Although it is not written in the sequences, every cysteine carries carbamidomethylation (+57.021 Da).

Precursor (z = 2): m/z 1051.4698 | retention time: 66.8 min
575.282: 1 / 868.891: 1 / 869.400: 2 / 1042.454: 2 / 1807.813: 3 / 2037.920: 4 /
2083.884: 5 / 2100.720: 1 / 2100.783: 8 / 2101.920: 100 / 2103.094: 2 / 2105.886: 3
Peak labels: 868.891 [y_14^2], 869.400 [y_14^2 M+1], 1042.454 [precursor-H2O^2], 1807.813 [y_15], 2101.920 [precursor]
Rank 1: M(ox)FAPHNDYITFACQWGK (60%)

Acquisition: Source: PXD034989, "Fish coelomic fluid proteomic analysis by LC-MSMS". Protein digestion was performed with trypsin. Source instrument: timsTOF Pro.